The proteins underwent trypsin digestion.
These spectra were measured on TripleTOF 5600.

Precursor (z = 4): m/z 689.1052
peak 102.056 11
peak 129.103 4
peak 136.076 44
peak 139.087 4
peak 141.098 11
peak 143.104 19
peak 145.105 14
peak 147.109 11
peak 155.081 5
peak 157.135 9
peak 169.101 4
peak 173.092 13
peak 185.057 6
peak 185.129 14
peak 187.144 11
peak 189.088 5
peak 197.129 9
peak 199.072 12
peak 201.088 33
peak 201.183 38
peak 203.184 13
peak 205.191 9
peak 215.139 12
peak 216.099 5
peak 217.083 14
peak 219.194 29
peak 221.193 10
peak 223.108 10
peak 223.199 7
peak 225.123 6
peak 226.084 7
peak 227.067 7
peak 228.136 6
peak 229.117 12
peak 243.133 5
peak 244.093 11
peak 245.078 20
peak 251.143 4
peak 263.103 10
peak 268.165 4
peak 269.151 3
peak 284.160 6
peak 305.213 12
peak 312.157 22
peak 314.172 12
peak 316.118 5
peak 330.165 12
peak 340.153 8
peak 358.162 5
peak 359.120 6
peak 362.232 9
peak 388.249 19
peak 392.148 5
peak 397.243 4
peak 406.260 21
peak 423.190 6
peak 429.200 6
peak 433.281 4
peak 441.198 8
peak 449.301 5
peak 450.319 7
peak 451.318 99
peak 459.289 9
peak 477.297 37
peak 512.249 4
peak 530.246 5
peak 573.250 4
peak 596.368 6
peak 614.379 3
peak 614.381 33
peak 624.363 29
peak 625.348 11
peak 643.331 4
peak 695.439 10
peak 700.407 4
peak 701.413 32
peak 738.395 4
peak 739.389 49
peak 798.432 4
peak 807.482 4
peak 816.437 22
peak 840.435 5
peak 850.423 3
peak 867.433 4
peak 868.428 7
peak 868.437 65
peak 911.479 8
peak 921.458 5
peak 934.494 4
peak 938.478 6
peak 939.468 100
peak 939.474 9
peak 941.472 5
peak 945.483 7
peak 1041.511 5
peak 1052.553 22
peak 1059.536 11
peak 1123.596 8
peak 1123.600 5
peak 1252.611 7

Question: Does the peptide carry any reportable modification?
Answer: Yes, the peptide bears an iTRAQ 8-plex tag on the N-terminus and an iTRAQ 8-plex tag on K19.

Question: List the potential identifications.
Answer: [+304.2054]-TAFDEAIAELDTLNEDSYK[+304.2054]
Assignment confidence: very strong, 99%

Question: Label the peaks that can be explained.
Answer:
102.056 immonium E
136.076 immonium Y
157.135 internal-AI-28
173.092 internal-EA-28
185.129 internal-AI
187.144 internal-TL-28
189.088 internal-DT-28
197.129 internal-TL-18
199.072 internal-DT-18
201.088 internal-EA
215.139 internal-TL
216.099 internal-NE-28
217.083 internal-DT
225.123 internal-EL-18
226.084 internal-NE-18
227.067 internal-DE-18
228.136 internal-LN
229.117 internal-LD
243.133 internal-EL
244.093 internal-NE
245.078 internal-DE
263.103 internal-FD
305.213 cleaved tag
312.157 internal-LDT-18
314.172 internal-EAI
330.165 internal-LDT
340.153 internal-ELD-18
358.162 internal-ELD
359.120 internal-NED
392.148 internal-FDE
406.260 b1
429.200 internal-DEAI
449.301 a2
451.318 y1
459.289 b2-18
477.297 b2
596.368 a3
614.381 y2
624.363 b3
701.413 y3
739.389 b4
798.432 y4-18
816.437 y4
840.435 a5
850.423 b5-18
868.437 b5
911.479 a6
921.458 b6-18
934.494 y14-18^2
939.474 b6
945.483 y5
1041.511 y6-18
1052.553 b7
1059.536 y6
1123.596 b8

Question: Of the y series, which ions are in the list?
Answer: y1, y2, y3, y4, y5 and y6.

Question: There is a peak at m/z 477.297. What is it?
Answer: The ion at m/z 477.297 is b2, corresponding to the first 2 residues (TA), charge 1+.

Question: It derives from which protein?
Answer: 14-3-3 protein theta (YWHAQ, P27348), residues 194 to 212.

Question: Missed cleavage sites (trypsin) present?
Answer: Missed cleavages: none.